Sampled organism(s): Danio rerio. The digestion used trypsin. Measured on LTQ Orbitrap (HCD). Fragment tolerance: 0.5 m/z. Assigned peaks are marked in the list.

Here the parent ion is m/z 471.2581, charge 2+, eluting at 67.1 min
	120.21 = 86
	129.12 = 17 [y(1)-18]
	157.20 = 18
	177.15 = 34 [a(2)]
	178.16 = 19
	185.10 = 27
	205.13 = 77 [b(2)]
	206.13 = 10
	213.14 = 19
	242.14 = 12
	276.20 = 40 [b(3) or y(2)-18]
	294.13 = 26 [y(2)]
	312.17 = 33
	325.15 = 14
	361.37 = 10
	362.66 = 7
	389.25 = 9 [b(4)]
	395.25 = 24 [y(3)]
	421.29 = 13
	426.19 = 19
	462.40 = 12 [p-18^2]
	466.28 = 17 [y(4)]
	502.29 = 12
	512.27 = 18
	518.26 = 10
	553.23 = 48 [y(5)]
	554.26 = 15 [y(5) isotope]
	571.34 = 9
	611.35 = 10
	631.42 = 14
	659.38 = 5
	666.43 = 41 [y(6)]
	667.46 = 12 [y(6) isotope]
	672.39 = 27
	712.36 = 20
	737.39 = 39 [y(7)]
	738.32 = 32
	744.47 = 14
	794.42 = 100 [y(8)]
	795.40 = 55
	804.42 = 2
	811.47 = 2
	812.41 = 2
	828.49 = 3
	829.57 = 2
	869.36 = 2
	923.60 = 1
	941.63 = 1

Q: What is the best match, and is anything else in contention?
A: FGALSATFK, 99%

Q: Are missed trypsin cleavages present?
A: Zero missed sites.

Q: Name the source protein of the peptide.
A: Apolipoprotein B-100 (apoba, A0A8N7T7N7), residues 3851 to 3859.

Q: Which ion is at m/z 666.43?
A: The identity of the m/z 666.43 peak is y(6): the last 6 residues (LSATFK), charge 1+.